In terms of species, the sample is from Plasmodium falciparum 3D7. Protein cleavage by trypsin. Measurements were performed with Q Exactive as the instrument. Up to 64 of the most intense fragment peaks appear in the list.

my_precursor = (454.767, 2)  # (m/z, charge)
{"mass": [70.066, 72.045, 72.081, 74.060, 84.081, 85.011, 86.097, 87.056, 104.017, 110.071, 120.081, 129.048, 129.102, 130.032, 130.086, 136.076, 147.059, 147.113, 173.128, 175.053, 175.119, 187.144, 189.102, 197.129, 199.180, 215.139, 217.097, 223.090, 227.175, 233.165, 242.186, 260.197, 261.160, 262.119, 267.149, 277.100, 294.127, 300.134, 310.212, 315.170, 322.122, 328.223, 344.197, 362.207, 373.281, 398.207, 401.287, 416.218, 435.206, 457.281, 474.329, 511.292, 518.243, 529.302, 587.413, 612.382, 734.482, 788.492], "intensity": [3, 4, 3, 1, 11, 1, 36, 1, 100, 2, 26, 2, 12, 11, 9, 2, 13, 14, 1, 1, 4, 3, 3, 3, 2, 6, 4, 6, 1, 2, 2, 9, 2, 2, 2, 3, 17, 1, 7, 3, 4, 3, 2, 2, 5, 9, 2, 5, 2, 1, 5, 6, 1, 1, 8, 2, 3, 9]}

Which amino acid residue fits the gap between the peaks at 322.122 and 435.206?
The observed gap, 113.084, agrees with the residue mass of leucine or isoleucine (L/I), 113.084.

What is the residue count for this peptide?
Length: 7 residues.

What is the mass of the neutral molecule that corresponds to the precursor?
907.519 Da, from (m/z − 1.00728) × 2.

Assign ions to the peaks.
- 147.113: y1 +K
- 260.197: y2 +L
- 373.281: y3 +L
- 474.329: y4 +T
- 587.413: y5 +L
- 734.482: y6 +F
- 322.122: b2 +C[+71.0371]F
- 435.206: b3 +L
- 129.102: y1-18
- 130.086: y1-17
- 242.186: y2-18
- 518.243: b4-18
- 147.059: a1
- 294.127: a2
- 310.212: int(LTL-18)
- 328.223: int(LTL)
- 344.197: int(FLT-18)
- 362.207: int(FLT)
- 74.060: imm. T
- 84.081: imm. K-17
- 86.097: imm. L/I
- 120.081: imm. F

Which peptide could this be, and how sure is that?
C[+71.0371]FLTLLK
Probability correct: 90%

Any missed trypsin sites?
Zero.

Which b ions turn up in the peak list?
b2 and b3.

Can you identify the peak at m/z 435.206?
For m/z 435.206, the assignment is b3: the first 3 residues (CFL), charge 1+.

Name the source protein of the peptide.
Adenosylhomocysteinase (PFE1050w, P50250), residues 171 to 177.